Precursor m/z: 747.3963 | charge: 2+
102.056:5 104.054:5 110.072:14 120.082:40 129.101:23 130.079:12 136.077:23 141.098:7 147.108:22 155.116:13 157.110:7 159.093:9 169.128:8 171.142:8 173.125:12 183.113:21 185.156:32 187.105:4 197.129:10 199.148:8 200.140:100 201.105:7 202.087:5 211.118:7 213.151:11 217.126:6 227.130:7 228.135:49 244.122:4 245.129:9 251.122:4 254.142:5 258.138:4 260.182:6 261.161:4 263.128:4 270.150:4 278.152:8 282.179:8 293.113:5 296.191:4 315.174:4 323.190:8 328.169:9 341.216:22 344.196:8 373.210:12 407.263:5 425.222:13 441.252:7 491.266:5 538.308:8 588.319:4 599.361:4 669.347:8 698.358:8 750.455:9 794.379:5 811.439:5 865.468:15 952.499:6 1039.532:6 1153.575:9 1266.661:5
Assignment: NLLNSSPVMLFMK
Certainty: 99%
Mods: none
Intensity explained: 45%
Bonds covered: 9 of 12
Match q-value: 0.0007
Protein: Thioredoxin domain-containing protein (KY290_016019, A0ABQ7VUB6)
Residues: 399-411
Order not shown by the fragments: N1-L2, P7-V8, M12-K13
Labelled peaks: 200.140 a2; 228.135 b2; 120.082 Imm-F; 341.216 b3; 865.468 y7; 425.222 y3; 197.129 int. PV; 1153.575 y10; 328.169 int. PVM; 669.347 y5; 278.152 y2; 538.308 y4; 441.252 int. PVML; 1039.532 y9; 952.499 y8; 1266.661 y11; 491.266 int. VMLF; 104.054 Imm-M; 588.319 int. PVMLF; 261.161 int. LF

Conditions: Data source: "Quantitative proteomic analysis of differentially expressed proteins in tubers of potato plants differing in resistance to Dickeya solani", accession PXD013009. This sample is of Solanum tuberosum origin. Sample conditions: material: tuber tissue. Digestion was done with trypsin. MS instrument: Q Exactive.